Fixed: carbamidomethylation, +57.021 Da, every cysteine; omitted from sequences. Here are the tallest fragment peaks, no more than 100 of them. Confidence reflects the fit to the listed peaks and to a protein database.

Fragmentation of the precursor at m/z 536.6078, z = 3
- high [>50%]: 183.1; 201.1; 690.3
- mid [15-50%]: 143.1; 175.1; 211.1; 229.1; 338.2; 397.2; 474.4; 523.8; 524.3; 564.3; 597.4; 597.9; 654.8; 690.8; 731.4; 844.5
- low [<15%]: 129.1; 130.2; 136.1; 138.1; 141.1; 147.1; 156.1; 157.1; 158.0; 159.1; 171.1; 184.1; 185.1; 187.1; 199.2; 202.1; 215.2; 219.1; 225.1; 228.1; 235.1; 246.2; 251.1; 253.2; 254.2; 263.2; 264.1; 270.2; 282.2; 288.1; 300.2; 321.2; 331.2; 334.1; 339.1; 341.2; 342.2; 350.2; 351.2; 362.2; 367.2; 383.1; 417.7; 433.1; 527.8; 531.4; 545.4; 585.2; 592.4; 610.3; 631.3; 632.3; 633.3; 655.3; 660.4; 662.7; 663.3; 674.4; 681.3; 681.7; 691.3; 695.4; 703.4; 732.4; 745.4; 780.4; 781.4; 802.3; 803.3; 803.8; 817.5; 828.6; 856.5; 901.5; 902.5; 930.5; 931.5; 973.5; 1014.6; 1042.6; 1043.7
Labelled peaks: 175.1 y1+ +R; 338.2 y2+ +Y; 564.3 y4+ +PE; 417.7 y6++ +NR; 474.4 y7++ +L; 523.8 y8++ +V; 597.4 y9++ +F; 654.8 y10++ +D; 690.3 y11++ +A; 229.1 b2+ +EV; 300.2 b3+ +A; 817.5 y6-NH3+; 930.5 y7-NH3+; 211.1 b2-H2O+; 282.2 b3-H2O+; 397.2 b4-H2O+; 201.1 a2+; 136.1 immonium Y; 931.5 y7-NH3+ isotope
Sequence: EVADFVLNRPEYR
Assignment confidence: 99%
Competing matches: -
Formula: C72H110N20O22; Protein: 3-isopropylmalate dehydratase (AB1Y20_018241, A0AB34JRF4); Taxon: Prymnesium parvum; Residues the ladder does not order: E1-V2, N8-R9, P10-E11

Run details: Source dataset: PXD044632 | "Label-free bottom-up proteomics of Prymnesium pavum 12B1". Taxon: Prymnesium parvum. Experimental condition: strain: 12B1; material: lyophilized cell pellet; extract: tryptic peptides (urea/SDS lysate). Proteins were digested with trypsin. Mass spectrometer: Orbitrap Fusion. Fragmentation method: HCD. The fragment scans are low resolution (about ±0.5 m/z).